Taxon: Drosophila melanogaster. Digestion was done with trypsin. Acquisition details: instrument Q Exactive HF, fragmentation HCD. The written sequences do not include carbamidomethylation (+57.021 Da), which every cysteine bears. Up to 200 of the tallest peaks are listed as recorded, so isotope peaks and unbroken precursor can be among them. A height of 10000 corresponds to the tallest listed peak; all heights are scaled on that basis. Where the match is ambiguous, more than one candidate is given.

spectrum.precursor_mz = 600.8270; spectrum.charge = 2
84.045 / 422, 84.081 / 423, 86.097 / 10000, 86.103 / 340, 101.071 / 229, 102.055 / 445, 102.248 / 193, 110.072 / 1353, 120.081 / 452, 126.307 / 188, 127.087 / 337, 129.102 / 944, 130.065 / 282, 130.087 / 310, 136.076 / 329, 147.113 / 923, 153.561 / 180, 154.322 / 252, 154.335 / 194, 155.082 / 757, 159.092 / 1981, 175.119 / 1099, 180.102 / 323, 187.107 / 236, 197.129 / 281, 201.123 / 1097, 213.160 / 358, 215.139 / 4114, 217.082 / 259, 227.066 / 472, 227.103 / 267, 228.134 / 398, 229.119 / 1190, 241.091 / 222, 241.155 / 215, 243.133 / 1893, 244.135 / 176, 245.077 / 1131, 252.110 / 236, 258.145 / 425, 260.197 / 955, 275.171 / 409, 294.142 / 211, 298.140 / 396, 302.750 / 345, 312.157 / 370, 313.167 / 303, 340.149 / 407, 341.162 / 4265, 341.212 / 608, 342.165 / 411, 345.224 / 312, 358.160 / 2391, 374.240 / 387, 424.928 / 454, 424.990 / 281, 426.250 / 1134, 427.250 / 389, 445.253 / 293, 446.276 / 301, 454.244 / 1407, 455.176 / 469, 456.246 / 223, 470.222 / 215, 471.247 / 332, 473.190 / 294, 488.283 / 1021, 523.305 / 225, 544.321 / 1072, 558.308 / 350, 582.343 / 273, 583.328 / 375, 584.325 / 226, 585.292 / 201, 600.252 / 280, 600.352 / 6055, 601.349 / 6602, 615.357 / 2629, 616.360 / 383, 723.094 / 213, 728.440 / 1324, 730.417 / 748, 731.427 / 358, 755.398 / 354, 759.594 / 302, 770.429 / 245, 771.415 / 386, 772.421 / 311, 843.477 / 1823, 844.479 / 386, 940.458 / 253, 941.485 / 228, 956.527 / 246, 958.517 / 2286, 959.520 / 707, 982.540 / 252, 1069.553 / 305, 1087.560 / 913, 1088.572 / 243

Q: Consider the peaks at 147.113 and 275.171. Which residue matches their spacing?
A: The spacing comes out at 128.058. That corresponds to glutamine (Q), residue mass 128.059.

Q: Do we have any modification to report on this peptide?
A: Nope.

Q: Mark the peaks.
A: 84.045 = immonium E-H2O, 84.081 = immonium K-NH3, 86.097 = immonium L/I, 101.071 = immonium Q, 102.055 = immonium E, 129.102 = y1-H2O, 130.087 = y1-NH3, 147.113 = y1, 201.123 = internal-DL-CO, 215.139 = a2, 217.082 = internal-ED-CO, 227.066 = internal-ED-H2O, 228.134 = internal-LN, 229.119 = internal-DL, 243.133 = b2, 244.135 = b2 iso1, 245.077 = internal-ED, 258.145 = y2-NH3, 275.171 = y2, 340.149 = b3-H2O, 358.160 = b3, 374.240 = y3, 456.246 = internal-ELNV, 471.247 = b4, 488.283 = y4, 730.417 = y6, 731.427 = y6 iso1, 941.485 = y8-NH3, 958.517 = y8, 959.520 = y8 iso1, 1069.553 = y9-H2O, 1087.560 = y9, 1088.572 = y9 iso1

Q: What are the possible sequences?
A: IEDLELNVQK (0.99)

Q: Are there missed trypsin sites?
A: No missed cleavages.

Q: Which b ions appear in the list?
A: b2, b3 and b4.